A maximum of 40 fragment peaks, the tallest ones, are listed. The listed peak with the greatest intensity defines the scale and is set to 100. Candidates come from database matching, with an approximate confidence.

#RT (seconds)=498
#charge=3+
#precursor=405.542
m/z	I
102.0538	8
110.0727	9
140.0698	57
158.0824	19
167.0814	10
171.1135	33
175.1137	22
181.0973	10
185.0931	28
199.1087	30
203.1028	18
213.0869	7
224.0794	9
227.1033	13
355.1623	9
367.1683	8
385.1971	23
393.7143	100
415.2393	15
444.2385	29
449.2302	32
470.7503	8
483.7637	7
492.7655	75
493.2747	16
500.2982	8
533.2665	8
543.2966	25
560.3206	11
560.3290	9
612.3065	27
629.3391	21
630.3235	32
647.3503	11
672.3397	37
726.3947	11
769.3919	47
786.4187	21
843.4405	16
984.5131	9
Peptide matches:
#1 ETPTPEQTRR - 99%
Formula: C49H83N17O19 | Explained intensity: 62% | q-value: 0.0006 | Order not fixed by the main ion series: P5-E6, Q7-R10
Peak annotations: 560.33 y4, 786.42 y6 +PE, 393.71 y6^2+, 444.24 y7^2+ +T, 984.51 y8 +P, 492.77 y8^2+, 543.30 y9^2+ +T, 415.24 y3-17, 672.34 y5-17, 769.39 y6-17, 385.20 y6-17^2+, 483.76 y8-18^2+, 213.09 b2-18, 102.05 a1, 203.10 a2, 171.11 int TP-28, 181.10 int TP-18, 199.11 int TP, 227.10 int PE, 355.16 int PEQ, 612.31 int PEQTR

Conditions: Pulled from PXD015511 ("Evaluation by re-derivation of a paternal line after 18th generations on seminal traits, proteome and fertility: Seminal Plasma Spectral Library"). This sample is of Oryctolagus cuniculus origin. Pooled seminal plasma was resolved by 1D SDS-PAGE into 5 slices, in-gel trypsin digested, and analysed by nano-LC (C18, 30 min gradient) on a TripleTOF 5600 in data-dependent acquisition for a spectral library. Recorded for this sample: strain: paternal line R; material: seminal plasma; extract: 1D SDS-PAGE gel slices, in-gel trypsin digest. The protein sample was treated with trypsin for digestion. The instrument in this experiment was TripleTOF 5600.